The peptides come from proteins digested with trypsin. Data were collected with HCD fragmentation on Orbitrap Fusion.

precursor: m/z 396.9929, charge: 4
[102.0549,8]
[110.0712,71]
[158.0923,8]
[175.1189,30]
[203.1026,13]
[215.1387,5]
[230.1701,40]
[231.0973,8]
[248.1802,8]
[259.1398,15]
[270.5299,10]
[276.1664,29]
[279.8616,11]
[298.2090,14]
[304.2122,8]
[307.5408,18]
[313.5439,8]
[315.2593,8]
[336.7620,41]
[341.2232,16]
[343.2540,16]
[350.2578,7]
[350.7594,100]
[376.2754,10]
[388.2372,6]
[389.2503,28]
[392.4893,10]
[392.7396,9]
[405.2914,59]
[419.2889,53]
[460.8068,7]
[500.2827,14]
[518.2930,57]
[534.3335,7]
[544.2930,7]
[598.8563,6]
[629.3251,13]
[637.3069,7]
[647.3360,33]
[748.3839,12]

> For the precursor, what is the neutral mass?
Neutral mass: 1583.942 Da; formula: (m/z − 1.00728) × 4.

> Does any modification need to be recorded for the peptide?
Yes, the peptide has a TMT 6/10/11-plex tag on the N-terminus and a TMT 6/10/11-plex tag on K2.

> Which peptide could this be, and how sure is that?
(+229.16)-LK(+229.16)HTEEITR
Certainty: very strong, 99%

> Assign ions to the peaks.
102.0549	immonium E
110.0712	immonium H
158.0923	y1-NH3
175.1189	y1
203.1026	int(TE-CO)
215.1387	int(IT)
230.1701	whole tag
231.0973	int(TE)
259.1398	y2-NH3
276.1664	y2
279.8616	b3+++
313.5439	b4+++
315.2593	a1
343.2540	b1
350.7594	b2++
389.2503	y3
392.4893	precursor-H2O++++
392.7396	precursor-NH3++++
419.2889	b3++
460.8068	b4-H2O++
500.2827	y4-H2O
518.2930	y4
534.3335	b5++
598.8563	b6++
629.3251	y5-H2O
647.3360	y5
748.3839	y6

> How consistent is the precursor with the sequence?
The error is +1.5 ppm relative to the theoretical m/z of 396.9923.

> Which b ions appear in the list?
b1, b2, b3, b4, b5 and b6.